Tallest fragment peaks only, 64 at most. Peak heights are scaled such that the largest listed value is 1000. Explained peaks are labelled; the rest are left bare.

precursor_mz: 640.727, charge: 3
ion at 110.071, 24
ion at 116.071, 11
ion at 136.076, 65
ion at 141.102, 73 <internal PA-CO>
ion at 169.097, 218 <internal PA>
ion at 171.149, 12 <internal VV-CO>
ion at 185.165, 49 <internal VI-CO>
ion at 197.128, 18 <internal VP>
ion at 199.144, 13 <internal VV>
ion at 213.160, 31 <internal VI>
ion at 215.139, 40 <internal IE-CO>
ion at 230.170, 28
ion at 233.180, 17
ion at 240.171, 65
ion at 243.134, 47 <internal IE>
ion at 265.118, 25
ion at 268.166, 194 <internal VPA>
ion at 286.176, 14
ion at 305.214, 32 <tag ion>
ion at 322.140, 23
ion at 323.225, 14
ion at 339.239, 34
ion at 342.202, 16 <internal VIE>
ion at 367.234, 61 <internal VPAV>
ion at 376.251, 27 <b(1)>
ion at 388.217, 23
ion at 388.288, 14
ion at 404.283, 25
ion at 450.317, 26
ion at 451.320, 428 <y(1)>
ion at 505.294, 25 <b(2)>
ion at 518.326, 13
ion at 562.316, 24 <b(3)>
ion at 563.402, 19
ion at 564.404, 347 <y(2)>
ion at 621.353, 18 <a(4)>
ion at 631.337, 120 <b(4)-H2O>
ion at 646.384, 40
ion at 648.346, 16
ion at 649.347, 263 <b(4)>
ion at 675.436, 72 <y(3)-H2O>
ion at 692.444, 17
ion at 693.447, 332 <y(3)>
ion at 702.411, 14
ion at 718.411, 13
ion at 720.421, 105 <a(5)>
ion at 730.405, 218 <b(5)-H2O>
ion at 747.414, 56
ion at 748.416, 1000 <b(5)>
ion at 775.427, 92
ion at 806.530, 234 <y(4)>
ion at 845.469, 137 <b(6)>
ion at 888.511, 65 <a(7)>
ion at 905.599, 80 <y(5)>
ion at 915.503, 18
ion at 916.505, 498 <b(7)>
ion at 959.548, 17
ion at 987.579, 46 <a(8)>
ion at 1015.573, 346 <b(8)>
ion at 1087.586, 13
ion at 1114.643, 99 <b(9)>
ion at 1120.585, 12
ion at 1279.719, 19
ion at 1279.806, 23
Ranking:
#1 [TMTpro]-AEGSVPAVVIEIK[TMTpro]: almost certain
Cleavages seen: 12 of 12; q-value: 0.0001; Species: Rattus norvegicus; Order not shown by the fragments: none

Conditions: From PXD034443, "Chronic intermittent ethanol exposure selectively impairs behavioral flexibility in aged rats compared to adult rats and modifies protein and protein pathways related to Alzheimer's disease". The material is from Rattus norvegicus. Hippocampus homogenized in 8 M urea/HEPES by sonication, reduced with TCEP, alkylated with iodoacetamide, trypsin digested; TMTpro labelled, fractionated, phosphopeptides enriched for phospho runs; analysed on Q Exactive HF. Recorded for this sample: material: hippocampus; time: aged (70 weeks old at start); tmt mix: ethanol gavage and water gavage rats; fraction: 3. Digestion enzyme: trypsin. Spectra were acquired on Q Exactive HF.